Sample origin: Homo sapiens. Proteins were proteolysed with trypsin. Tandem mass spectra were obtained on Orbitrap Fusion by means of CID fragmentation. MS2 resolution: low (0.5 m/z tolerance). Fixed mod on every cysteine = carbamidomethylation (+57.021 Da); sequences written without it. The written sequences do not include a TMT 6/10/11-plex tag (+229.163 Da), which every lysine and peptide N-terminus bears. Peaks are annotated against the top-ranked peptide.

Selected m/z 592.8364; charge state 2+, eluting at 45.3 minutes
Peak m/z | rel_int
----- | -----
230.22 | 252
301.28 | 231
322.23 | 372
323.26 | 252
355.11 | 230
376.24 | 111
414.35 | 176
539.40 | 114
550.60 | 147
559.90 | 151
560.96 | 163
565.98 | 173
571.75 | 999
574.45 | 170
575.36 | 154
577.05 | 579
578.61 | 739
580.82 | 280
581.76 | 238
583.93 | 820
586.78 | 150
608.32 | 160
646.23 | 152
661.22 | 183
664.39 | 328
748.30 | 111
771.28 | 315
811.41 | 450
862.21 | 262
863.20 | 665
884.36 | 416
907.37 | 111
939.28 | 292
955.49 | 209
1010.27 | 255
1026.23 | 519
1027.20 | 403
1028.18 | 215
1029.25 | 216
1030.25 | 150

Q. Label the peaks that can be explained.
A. prec-H2O 2+ 583.93; b3 577.05; b5 811.41; y7 884.36; b4 664.39; y6 771.28; b6 939.28; b7 1010.27; b1 301.28; b2 414.35; y5 608.32; b4-H2O 646.23

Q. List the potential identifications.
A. ALYSFQAR, 99%

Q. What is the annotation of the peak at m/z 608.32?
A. Peak at m/z 608.32, assigned y5: the last 5 residues (SFQAR), charge 1+.

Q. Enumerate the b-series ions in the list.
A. b1, b2, b3, b4, b5, b6 and b7.

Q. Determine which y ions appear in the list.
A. y5, y6 and y7.